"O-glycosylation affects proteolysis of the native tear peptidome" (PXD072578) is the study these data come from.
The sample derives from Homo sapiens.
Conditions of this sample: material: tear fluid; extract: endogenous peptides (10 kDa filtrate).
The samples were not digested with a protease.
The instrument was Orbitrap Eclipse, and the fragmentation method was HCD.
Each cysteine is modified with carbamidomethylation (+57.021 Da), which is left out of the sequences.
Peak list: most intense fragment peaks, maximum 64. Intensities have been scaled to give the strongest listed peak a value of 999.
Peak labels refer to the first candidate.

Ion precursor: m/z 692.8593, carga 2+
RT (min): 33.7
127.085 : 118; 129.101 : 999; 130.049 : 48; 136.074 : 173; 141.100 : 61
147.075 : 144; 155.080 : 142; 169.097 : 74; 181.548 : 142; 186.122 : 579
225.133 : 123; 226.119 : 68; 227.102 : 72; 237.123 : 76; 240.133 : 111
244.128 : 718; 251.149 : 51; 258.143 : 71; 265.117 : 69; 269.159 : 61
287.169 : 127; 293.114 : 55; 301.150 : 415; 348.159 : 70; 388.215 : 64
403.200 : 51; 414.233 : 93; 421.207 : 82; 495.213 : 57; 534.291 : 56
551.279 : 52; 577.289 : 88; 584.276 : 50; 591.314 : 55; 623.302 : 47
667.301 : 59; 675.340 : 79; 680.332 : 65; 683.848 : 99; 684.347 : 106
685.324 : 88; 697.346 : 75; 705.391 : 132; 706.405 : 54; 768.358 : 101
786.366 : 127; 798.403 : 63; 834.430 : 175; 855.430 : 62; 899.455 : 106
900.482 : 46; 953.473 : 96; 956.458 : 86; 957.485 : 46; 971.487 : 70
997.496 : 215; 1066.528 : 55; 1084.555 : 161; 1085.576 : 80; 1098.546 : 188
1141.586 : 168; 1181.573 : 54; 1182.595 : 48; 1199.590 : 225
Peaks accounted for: y1 +Q at 147.075 | y2 +P at 244.128 | y3 +G at 301.150 | y4 +L at 414.233 | y5 +Y at 577.289 | y6 +K at 705.391 | y7 +E at 834.430 | y8 +Y at 997.496 | y9 +T at 1098.546 | y10 +T at 1199.590 | b2 +GK at 186.122 | b3 +T at 287.169 | b4 +T at 388.215 | b5 +Y at 551.279 | b6 +E at 680.332 | b8 +KY at 971.487 | b9 +L at 1084.555 | b10 +G at 1141.586 | y1-NH3 at 130.049 | y2-H2O at 226.119 | y2-NH3 at 227.102 | y10-H2O at 1181.573 | b2-NH3 at 169.097 | b3-H2O at 269.159 | b8-H2O at 953.473 | prec-H2O^2 at 683.848 | prec-NH3^2 at 684.347 | int GP-CO at 127.085 | int GP at 155.080 | int TY-CO at 237.123 | int EK-H2O at 240.133 | int EK at 258.143 | int TY at 265.117 | int YE at 293.114 | int YEK at 421.207 | int EKYL at 534.291 | immonium Y at 136.074
Proposed sequence: GKTTYEKYLGPQ
ID confidence: confident, 99%
Formula: C63H97N15O20
Monoisotopic mass: 1383.7034 Da
Precursor error: +0.4 ppm
Matched intensity: 65%
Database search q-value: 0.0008
Measured neutral mass: 1383.704 Da